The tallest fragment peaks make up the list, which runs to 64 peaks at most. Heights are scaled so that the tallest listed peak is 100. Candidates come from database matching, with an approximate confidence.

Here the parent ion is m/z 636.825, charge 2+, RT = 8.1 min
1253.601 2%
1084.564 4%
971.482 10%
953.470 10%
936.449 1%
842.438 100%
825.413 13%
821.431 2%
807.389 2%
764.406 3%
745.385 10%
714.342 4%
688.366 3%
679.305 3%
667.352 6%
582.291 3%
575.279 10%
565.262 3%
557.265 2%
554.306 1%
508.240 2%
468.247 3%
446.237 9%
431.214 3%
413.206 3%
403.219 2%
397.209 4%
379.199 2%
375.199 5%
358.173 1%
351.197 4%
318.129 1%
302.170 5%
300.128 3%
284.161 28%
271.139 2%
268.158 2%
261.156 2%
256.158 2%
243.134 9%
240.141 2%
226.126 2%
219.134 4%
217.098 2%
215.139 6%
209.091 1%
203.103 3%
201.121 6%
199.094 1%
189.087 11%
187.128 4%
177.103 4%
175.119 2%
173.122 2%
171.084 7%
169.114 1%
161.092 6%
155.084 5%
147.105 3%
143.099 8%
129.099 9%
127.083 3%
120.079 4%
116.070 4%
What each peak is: 161.092 a2 | 189.087 b2 | 215.139 int TI | 243.134 int IE | 261.156 y2 | 284.161 b3-H2O | 302.170 b3 | 358.173 y3-NH3 | 375.199 y3 | 397.209 int IEPG | 403.219 a4 | 413.206 b4-H2O | 431.214 b4 | 446.237 y4 | 468.247 int PGIEA | 557.265 y5-H2O | 575.279 y5 | 582.291 int PGIEAN | 688.366 y6 | 745.385 y7 | 825.413 y8-NH3 | 842.438 y8 | 953.470 y9-H2O | 971.482 y9 | 1084.564 y10
Possible identities:
#1 STIEPGIEANNK, very strong
Modified residues: none
Molecular formula: C53H89N15O21
Cleavages seen: 9 of 11
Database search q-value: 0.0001
Observed mass: 1271.635 Da
Order not fixed by the main ion series: S1-T2, N11-K12

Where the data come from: Enzyme used for proteolysis: trypsin.